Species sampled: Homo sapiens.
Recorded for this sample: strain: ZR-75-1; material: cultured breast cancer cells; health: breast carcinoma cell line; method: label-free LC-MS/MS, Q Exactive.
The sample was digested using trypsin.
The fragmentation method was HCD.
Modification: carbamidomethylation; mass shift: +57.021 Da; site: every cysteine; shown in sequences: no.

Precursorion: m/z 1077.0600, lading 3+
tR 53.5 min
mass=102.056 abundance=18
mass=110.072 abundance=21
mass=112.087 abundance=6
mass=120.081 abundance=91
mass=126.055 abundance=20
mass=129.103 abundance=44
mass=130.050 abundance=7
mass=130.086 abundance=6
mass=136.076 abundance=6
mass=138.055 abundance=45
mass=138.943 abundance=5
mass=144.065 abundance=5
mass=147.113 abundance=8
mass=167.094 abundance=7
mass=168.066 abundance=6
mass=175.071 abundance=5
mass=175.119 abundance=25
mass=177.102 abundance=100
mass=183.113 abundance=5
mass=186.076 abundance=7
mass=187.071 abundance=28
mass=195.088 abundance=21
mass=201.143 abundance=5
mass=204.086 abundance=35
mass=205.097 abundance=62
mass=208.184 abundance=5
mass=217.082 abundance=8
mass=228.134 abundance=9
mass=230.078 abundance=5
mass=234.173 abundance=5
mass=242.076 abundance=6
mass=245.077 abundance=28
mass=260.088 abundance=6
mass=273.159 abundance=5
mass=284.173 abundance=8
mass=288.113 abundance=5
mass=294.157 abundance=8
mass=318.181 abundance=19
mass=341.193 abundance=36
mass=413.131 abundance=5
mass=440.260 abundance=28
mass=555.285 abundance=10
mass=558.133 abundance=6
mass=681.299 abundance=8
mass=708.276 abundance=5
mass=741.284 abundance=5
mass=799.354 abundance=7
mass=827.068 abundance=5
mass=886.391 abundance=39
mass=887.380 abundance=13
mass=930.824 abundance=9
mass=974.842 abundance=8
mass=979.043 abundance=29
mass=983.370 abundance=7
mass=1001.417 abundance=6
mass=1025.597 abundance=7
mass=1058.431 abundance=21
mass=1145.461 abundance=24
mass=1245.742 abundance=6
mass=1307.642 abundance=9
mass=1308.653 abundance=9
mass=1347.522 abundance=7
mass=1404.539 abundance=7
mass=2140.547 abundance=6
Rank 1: GFINDDDDEDEGEEDEGSDSGDSEDDVGHK selected as M+1
Confidence: 0.85
Next best: nothing close
Calculated monoisotopic mass: 3227.1567 Da
Protein: Transcription elongation factor SPT6 (SUPT6H, Q7KZ85)
Protein positions: 56-85
Observed mass: 3228.158 Da (M+1 peak)
Labelled peaks:
177.102: a2
120.081: imm. F
205.097: b2
129.103: y1-H2O
886.391: y8
341.193: y3
245.077: int(DE)
187.071: int(EG)
440.260: y4
1145.461: y11
195.088: int(GH)
1058.431: y10
110.072: imm. H
318.181: b3
102.056: imm. E
555.285: y5
228.134: int(IN)
284.173: y2
147.113: y1
217.082: int(SE)
294.157: int(VGH)
1404.539: y14
167.094: int(GH-CO)
1347.522: y13
799.354: y7
130.086: y1-NH3
1001.417: y9
242.076: int(GSD-H2O)
260.088: int(GSD)
230.078: int(ND)